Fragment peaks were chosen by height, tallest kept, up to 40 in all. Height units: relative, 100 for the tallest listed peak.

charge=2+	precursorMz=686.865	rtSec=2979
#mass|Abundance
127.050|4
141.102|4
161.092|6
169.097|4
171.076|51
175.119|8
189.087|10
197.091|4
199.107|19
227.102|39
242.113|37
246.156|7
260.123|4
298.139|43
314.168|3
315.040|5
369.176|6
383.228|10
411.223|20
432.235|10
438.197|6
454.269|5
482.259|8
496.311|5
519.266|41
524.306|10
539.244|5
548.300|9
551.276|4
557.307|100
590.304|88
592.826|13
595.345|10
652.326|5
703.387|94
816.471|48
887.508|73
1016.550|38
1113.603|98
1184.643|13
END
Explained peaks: 175.119 y1, 246.156 y2, 432.235 y3, 519.266 y4, 590.304 y5, 703.387 y6, 816.471 y7, 887.508 y8, 1016.550 y9, 1113.603 y10, 557.307 y10^2+, 1184.643 y11, 592.826 y11^2+, 189.087 b2, 260.123 b3, 548.300 y10-H2O^2+, 171.076 b2-H2O, 242.113 b3-H2O, 539.244 b6-H2O, 652.326 b7-H2O, 161.092 a2, 141.102 internal AP-CO, 169.097 internal AP, 199.107 internal PE-CO, 227.102 internal PE, 298.139 internal APE, 314.168 internal EAL, 369.176 internal APEA, 411.223 internal PEAL, 524.306 internal PEALL, 595.345 internal PEALLA
Match: TSAPEALLASWAR (near certain, 99%)
PTMs: none; Formula: C61H97N17O19; Bonds covered: 11 of 12; Protein: Developmental pluripotency-associated protein 4 (DPPA4, Q7L190); Protein positions: 196-208; Species: Homo sapiens

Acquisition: In terms of species, the sample is from Homo sapiens. Fragmentation type: HCD.